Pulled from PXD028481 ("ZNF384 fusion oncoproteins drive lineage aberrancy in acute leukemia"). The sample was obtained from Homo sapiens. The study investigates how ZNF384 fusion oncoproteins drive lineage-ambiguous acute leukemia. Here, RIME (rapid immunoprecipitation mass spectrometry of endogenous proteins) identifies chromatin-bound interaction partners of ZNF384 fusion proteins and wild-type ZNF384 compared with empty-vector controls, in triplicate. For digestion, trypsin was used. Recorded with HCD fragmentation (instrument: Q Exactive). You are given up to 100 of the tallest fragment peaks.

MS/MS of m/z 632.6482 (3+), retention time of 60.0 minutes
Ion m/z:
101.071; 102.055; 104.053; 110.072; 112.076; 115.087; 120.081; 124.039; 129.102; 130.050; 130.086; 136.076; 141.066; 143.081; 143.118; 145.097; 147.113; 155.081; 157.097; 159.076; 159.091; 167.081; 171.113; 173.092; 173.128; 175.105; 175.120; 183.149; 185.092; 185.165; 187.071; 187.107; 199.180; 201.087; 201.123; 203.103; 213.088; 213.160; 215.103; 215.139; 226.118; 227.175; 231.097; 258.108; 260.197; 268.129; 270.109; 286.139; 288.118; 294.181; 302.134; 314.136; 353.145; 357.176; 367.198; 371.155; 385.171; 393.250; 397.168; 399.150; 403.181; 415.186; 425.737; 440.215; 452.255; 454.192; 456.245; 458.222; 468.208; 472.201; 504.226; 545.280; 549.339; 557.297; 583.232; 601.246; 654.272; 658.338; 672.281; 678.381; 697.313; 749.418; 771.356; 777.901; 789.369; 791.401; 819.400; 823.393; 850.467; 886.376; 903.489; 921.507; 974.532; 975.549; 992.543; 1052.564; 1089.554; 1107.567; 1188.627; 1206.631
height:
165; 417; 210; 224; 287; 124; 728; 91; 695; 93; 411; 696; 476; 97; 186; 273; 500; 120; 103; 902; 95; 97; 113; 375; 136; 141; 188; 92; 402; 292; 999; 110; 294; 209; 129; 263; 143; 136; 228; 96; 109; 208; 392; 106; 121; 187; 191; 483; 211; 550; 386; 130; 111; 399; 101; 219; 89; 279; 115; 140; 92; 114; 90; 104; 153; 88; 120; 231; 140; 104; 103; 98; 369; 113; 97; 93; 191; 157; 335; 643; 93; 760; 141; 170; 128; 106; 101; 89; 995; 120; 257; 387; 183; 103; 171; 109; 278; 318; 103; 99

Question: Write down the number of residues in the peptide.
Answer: 18 amino acid residues.

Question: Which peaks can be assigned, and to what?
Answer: 102.055 [imm(E)]; 115.087 [int(AA-28)]; 120.081 [imm(F)]; 129.102 [y1-18]; 130.086 [y1-17]; 143.081 [int(AA)]; 143.118 [int(AV-28)]; 145.097 [int(AT-28)]; 147.113 [y1]; 155.081 [int(AT-18)]; 159.076 [a2]; 171.113 [int(AV)]; 173.092 [int(AT)]; 185.092 [int(TT-18)]; 187.071 [b2]; 187.107 [int(VD-28)]; 201.087 [int(EA)]; 203.103 [int(TT)]; 213.088 [int(ET-18)]; 215.103 [int(VD)]; 231.097 [int(ET)]; 258.108 [int(DAA)]; 268.129 [int(EK[Formyl]-18)]; 270.109 [b3-18]; 286.139 [int(EK[Formyl])]; 288.118 [b3]; 294.181 [y2]; 302.134 [int(TEA)]; 357.176 [int(AEK[Formyl])]; 371.155 [b4-18]; 393.250 [y3]; 403.181 [int(TTEA)]; 425.737 [y7^2+]; 452.255 [y8-18^2+]; 456.245 [int(AEK[Formyl]V)]; 458.222 [int(TAEK[Formyl])]; 472.201 [b5-18]; 545.280 [y10-18^2+]; 549.339 [y4]; 601.246 [b6-18]; 672.281 [b7-18]; 678.381 [y5]; 749.418 [y6]; 771.356 [b8-18]; 789.369 [b8]; 850.467 [y7]; 886.376 [b9-18]; 903.489 [y8-18]; 921.507 [y8]; 974.532 [y9-18]; 992.543 [y9]; 1089.554 [y10-18]; 1107.567 [y10]; 1188.627 [y11-18]; 1206.631 [y11]

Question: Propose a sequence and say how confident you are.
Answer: GETTTEAVDAATAEK[Formyl]VFK [0.90]

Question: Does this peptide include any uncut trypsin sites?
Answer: Count: 0.